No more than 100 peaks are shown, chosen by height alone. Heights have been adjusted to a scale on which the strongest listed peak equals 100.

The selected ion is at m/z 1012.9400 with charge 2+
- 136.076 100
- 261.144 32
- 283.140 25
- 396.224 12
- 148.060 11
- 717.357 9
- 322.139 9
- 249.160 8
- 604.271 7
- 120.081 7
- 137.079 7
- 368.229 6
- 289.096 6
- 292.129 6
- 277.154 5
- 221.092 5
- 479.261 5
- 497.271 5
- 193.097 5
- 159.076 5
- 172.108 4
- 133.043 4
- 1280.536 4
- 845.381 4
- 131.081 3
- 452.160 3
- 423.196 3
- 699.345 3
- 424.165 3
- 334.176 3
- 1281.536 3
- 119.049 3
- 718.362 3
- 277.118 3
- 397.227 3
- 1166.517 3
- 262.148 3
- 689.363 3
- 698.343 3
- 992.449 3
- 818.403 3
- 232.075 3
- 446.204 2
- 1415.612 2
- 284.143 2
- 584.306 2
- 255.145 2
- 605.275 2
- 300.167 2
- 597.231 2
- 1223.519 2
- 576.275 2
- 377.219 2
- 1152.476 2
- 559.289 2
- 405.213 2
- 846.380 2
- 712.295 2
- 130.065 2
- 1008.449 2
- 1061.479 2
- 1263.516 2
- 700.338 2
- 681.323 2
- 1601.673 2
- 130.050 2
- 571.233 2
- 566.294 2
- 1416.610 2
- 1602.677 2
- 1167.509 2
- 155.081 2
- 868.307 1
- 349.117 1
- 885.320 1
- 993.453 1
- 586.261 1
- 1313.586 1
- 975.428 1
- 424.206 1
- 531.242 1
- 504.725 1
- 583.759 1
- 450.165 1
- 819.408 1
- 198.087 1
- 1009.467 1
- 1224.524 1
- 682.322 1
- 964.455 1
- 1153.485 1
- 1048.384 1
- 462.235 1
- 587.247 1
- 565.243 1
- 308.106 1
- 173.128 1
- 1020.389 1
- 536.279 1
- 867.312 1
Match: SAYPGQITSNM[Oxidation]FC[Carbamidomethyl]AGYLE, 99%
Elemental formula: C88H129N21O30S2 | Error: -0.1 ppm | Explained intensity: 76% | Cleavages seen: 10 of 17 | Protein match: Serine protease 1 (PRSS1, P00760) | Protein positions: 173-190 | Taxon: Bos taurus | Precursor neutral mass: 2023.865 Da
Identified fragments: 148.060 is y1 | 261.144 is y2 | 424.206 is y3 | 712.295 is y6 | 159.076 is b2 | 322.139 is b3 | 604.271 is b6 | 717.357 is b7 | 818.403 is b8 | 1166.517 is b11 | 1313.586 is b12 | 1601.673 is b15 | 130.050 is y1-H2O | 586.261 is b6-H2O | 587.247 is b6-NH3 | 699.345 is b7-H2O | 131.081 is a2 | 576.275 is a6 | 689.363 is a7 | 155.081 is internal PG | 193.097 is internal GY-CO | 221.092 is internal GY | 232.075 is internal C[Carbamidomethyl]A | 249.160 is internal YL-CO | 277.154 is internal YL | 283.140 is internal PGQ | 289.096 is internal C[Carbamidomethyl]AG | 292.129 is internal AGY | 308.106 is internal FC[Carbamidomethyl] | 334.176 is internal GYL | 349.117 is internal SNM[Oxidation] | 396.224 is internal PGQI | 405.213 is internal AGYL | 446.204 is internal YPGQ | 450.165 is internal TSNM[Oxidation] | 452.160 is internal C[Carbamidomethyl]AGY | 497.271 is internal PGQIT | 584.306 is internal PGQITS | 120.081 is imm. F | 133.043 is imm. C(cam) | 136.076 is imm. Y | 137.079 is imm. Y 13C | 262.148 is y2 13C | 284.143 is internal PGQ 13C | 397.227 is internal PGQI 13C | 605.275 is b6 13C | 718.362 is b7 13C | 819.408 is b8 13C | 1602.677 is b15 13C

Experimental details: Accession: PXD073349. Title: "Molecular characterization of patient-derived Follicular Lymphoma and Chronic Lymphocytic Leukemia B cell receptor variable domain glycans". The sample was obtained from Homo sapiens. The study characterises N-glycans occupying variable domain glycosylation sites of B cell receptors from patient-derived follicular lymphoma tumours, with chronic lymphocytic leukemia B cell clones as comparators. Immunoglobulins (IgG and IgM BCRs) were separated on gels and bands were digested and analysed by glycopeptide LC-MS; molecular dynamics relates glycan processing to site accessibility. Sample conditions: material: B cell receptor immunoglobulin (gel band); isotype: IgM. The protein sample was treated with trypsin for digestion. The experiment used Orbitrap Exploris 480 as its mass spectrometer.